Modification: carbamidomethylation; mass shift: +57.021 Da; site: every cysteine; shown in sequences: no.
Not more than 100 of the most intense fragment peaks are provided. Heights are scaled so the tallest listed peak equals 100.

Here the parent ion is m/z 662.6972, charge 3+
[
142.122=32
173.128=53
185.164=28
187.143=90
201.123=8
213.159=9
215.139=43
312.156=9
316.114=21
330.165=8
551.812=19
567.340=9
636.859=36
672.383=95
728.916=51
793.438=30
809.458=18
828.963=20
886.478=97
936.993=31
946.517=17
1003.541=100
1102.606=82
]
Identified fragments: 1003.541 is y9 | 886.478 is y17 2+ | 672.383 is y13 2+ | 187.143 is a2 | 1102.606 is y10 | 728.916 is y14 2+ | 215.139 is b2 | 636.859 is y12 2+ | 936.993 is y18 2+ | 793.438 is y15 2+ | 316.114 is internal DAE | 828.963 is y16 2+ | 551.812 is y10 2+ | 809.458 is y7 | 946.517 is y8 | 312.156 is b3-H2O | 567.340 is y5 | 330.165 is b3
Best hit: LTDAEIAAVVGHEIAHALR [near certain, 99%]
Theoretical neutral mass: 1985.0694 Da | Explained intensity: 86% | Bond coverage: 12 of 18 | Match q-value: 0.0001 | Organism: Pseudomonas putida

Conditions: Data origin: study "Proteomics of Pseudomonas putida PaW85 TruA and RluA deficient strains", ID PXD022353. Sample organism: Pseudomonas putida KT2440. Enzyme used for proteolysis: trypsin. MS/MS acquired on LTQ Orbitrap XL.